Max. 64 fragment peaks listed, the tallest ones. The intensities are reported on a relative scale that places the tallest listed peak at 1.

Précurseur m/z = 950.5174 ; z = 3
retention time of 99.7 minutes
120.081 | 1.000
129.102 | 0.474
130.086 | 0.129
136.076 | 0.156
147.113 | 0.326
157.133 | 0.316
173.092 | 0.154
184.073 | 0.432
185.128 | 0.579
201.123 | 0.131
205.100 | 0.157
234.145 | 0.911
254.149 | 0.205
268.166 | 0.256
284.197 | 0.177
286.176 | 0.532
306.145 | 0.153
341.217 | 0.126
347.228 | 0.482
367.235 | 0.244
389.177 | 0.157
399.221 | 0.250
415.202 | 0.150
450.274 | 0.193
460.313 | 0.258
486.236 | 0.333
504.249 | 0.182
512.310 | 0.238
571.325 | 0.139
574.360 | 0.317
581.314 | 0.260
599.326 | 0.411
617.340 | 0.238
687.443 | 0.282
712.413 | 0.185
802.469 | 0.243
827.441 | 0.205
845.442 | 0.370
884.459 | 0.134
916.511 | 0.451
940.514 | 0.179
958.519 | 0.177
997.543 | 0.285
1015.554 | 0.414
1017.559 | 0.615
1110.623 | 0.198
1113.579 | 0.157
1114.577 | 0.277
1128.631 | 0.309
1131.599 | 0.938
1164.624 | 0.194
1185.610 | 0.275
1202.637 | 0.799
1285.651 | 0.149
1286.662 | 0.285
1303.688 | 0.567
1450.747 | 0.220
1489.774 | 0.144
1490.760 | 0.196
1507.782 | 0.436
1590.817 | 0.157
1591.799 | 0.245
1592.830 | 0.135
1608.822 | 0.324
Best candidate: IATMSILDIGLLTGFTANTNDLNLLSK
Assignment confidence: 99%
Mods: none | Molecular formula: C126H213N31O41S | Calculated monoisotopic mass: 2848.5256 Da | Bonds covered: 23 of 26 | Measured neutral mass: 2848.530 Da
Assigned peaks: 120.08 immonium F, 129.10 y1-H2O, 130.09 y1-NH3, 147.11 y1, 157.13 a2, 173.09 int AT, 185.13 b2, 201.12 int SI, 234.15 y2, 268.17 b3-H2O, 284.20 int IGL, 286.18 b3, 306.15 int TGF, 341.22 int LNL, 347.23 y3, 399.22 int LDIG, 460.31 y4, 486.24 b5-H2O, 504.25 b5, 574.36 y5, 599.33 b6-H2O, 617.34 b6, 687.44 y6, 712.41 b7-H2O, 802.47 y7, 827.44 b8-H2O, 845.44 b8, 916.51 y8, 940.51 b9-H2O, 958.52 b9, 997.54 b10-H2O, 1015.55 b10, 1017.56 y9, 1110.62 b11-H2O, 1113.58 y10-H2O, 1114.58 y10-NH3, 1128.63 b11, 1131.60 y10, 1185.61 y11-NH3, 1202.64 y11, 1286.66 y12-NH3, 1303.69 y12, 1450.75 y13, 1489.77 y14-H2O, 1490.76 y14-NH3, 1507.78 y14, 1590.82 y15-H2O, 1591.80 y15-NH3, 1608.82 y15

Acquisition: Source organism: Dicentrarchus labrax. The proteins were cleaved with trypsin. Instrument for these spectra: Orbitrap Exploris 480.